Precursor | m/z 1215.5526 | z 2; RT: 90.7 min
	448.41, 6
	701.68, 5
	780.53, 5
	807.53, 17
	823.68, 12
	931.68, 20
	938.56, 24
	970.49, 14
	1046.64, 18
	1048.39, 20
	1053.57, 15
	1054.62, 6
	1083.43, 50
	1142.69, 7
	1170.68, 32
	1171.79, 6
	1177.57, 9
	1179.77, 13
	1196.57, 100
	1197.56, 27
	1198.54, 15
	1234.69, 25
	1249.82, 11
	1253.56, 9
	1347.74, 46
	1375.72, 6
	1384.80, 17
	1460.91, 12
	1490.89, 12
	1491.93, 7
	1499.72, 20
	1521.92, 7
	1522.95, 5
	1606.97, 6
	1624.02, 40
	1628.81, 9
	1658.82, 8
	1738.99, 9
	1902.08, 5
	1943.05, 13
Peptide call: HFDEYDYIIGMDESNINNLK (confident)
Calculated monoisotopic mass: 2429.0845 Da | Precursor error: +2.5 ppm | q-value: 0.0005 | Source protein: Low molecular weight phosphotyrosine protein phosphatase (LTP1, P40347) | Taxon: Saccharomyces cerevisiae | Measured neutral mass: 2429.091 Da
Annotated peaks: y8 = 931.68, y9 = 1046.64, y10 = 1177.57, y11 = 1234.69, y12 = 1347.74, y13 = 1460.91, y14 = 1624.02, y15 = 1738.99, y16 = 1902.08, b6 = 807.53, b7 = 970.49, b8 = 1083.43, b9 = 1196.57, b10 = 1253.56, b11 = 1384.80, b12 = 1499.72, b13 = 1628.81, b16 = 1943.05, b19^2 = 1142.69, y14-NH3 = 1606.97, b9 M+1 = 1197.56

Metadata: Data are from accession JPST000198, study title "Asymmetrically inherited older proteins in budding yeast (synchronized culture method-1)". Organism: Saccharomyces cerevisiae. The study looks for older proteins that are asymmetrically kept by budding yeast mother cells during division. Cells were synchronized in G1 with alpha-factor mating pheromone, then grown through one cycle while newly made proteins were labelled with a stable isotope amino acid. Mother and daughter cells were then separated and analysed in three datasets, each split into fractions. The sample: material: mother cells; treatment: alpha-factor synchronization; time: one cell cycle after G1 release; fraction: fraction 2. Peptides were produced with trypsin as the protease. Acquisition instrument: LTQ Orbitrap. Low-resolution MS/MS; allow 0.5 m/z on fragment masses.